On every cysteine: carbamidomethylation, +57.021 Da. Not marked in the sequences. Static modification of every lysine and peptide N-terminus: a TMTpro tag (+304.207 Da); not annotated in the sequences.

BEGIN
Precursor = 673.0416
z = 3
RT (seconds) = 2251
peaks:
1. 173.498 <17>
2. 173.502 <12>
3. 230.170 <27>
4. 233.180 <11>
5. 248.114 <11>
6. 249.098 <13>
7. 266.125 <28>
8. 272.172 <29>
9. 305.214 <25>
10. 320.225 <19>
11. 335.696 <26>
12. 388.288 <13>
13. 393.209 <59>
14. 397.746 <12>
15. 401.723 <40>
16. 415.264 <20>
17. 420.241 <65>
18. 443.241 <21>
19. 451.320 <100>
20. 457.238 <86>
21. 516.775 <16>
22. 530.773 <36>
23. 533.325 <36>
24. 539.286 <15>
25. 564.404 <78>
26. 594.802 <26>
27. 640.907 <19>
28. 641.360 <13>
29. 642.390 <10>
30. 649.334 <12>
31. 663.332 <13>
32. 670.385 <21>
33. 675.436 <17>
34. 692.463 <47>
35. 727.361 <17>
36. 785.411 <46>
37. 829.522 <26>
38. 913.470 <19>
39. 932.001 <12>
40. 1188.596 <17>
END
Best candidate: DLHDQFQHQLK
Est. probability: 0.99
Mods: only the fixed ones | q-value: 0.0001 | Protein match: Vacuolar protein sorting-associated protein 11 homolog (Vps11, D3ZTB4) | Location: 879-889 | Taxon: Rattus norvegicus | Order taken from the database: none
Peak assignments:
266.125 internal-QH
305.214 cleaved tag
335.696 b3++
393.209 b4++
415.264 y4++
420.241 b1
451.320 y1
457.238 b5++
530.773 b6++
533.325 b2
564.404 y2
594.802 b7++
642.390 a3
663.332 b8++
670.385 b3
675.436 y3-NH3
692.463 y3
727.361 b9++
785.411 b4
829.522 y4
913.470 b5
1188.596 b7

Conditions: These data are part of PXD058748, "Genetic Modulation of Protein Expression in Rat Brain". The sample originates from Rattus norvegicus. Conditions of this sample: material: whole brain. Protease used: trypsin. Fragmentation was carried out by HCD, with Orbitrap Fusion as the instrument.